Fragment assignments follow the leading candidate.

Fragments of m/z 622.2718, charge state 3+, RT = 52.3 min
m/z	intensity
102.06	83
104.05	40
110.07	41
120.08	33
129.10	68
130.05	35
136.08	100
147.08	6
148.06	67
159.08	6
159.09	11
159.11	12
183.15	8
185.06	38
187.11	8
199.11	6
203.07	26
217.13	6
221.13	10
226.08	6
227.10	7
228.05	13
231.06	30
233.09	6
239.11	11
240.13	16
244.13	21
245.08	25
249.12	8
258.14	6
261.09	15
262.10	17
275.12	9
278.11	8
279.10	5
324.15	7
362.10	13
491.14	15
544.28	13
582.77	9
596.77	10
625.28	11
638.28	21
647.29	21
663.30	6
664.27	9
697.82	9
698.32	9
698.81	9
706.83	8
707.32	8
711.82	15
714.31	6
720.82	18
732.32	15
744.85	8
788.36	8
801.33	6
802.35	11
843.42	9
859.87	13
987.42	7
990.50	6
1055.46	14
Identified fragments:
148.06	y1 +E
262.10	y2 +N
231.06	b2 +DD
362.10	b3 +M
491.14	b4 +E
732.32	b6 +KI
1055.46	b8 +WH
596.77	b9²⁺ +H
647.29	b10²⁺ +T
720.82	b11²⁺ +F
802.35	b12²⁺ +Y
130.05	y1-H2O
245.08	y2-NH3
714.31	b6-H2O
638.28	b10-H2O²⁺
711.82	b11-H2O²⁺
203.07	a2
221.13	TF-CO internal
233.09	ME-CO internal
239.11	HT internal
240.13	EK-H2O internal
249.12	TF internal
258.14	EK internal
261.09	ME internal
275.12	HH internal
278.11	YN internal
324.15	WH internal
102.06	Imm-E
104.05	Imm-M
110.07	Imm-H
120.08	Imm-F
136.08	Imm-Y
159.09	Imm-W
Match: DDMEKIWHHTFYNE (99%)
PTMs: none
Calculated mass: 1863.7886 Da
Cleavages seen: 10 of 13
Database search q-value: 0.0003

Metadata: The sample was prepared from Siniperca chuatsi. Conditions of this sample: material: fermented fish (Chouguiyu); treatment: spontaneous fermentation; time: 8 days fermentation; extract: peptide extract (0.01 M HCl, ethanol deproteinised). Enzyme: none (no digestion step). The measurements used Q Exactive HF as the mass spectrometer and HCD for fragmentation.